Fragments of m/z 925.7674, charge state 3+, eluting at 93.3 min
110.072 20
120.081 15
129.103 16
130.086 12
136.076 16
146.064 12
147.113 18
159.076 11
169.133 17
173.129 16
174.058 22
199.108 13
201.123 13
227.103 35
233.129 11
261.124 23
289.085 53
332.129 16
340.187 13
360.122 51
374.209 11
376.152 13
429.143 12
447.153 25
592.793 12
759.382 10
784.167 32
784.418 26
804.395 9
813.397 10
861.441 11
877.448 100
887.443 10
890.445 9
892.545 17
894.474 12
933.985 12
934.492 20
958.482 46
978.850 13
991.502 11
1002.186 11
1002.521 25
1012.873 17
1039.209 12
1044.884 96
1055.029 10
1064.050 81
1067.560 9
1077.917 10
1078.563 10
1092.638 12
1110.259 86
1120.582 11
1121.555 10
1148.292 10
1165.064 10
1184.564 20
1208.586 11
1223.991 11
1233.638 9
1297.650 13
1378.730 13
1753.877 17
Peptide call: [Acetyl]-MDASSDPYLPYDGGGDSIPLRELHK (0.99)
Mods: acetylation on the N-terminus
Elemental formula: C121H183N31O42S
Monoisotopic mass: 2774.2858 Da
Precursor mass error: -1.9 ppm
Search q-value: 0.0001
Observed mass: 2774.280 Da
Stretches of unproven order: P7-Y8, P10-D12, G13-D16, S17-I18, P19-H24
Explained peaks: 110.072 -> imm H; 129.103 -> y1-H2O; 130.086 -> y1-NH3; 136.076 -> imm Y; 146.064 -> a1; 147.113 -> y1; 159.076 -> int(AS); 173.129 -> int(SI-CO); 174.058 -> b1; 201.123 -> int(SI); 233.129 -> int(PY-CO); 261.124 -> int(PY); 289.085 -> b2; 332.129 -> a3; 360.122 -> b3; 374.209 -> int(PYL); 376.152 -> int(DPY); 429.143 -> b4-H2O; 447.153 -> b4; 877.448 -> y16++; 892.545 -> y7; 933.985 -> y17++; 934.492 -> y17++ isotope; 1055.029 -> y19-H2O++; 1064.050 -> y19++; 1092.638 -> y9; 1121.555 -> y20++; 1165.064 -> y21++; 1208.586 -> y22++; 1378.730 -> y13; 1753.877 -> y16

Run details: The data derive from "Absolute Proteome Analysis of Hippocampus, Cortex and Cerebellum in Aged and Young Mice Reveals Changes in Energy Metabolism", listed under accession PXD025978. The sample material stems from Mus musculus. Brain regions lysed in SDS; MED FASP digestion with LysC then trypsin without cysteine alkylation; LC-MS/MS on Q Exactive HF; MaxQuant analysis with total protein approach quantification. Recorded for this sample: strain: C57BL/10J; extract: SDS lysate, MED FASP LysC and trypsin digest. Protein cleavage by trypsin. Fragmentation was carried out by HCD, with Q Exactive HF as the instrument.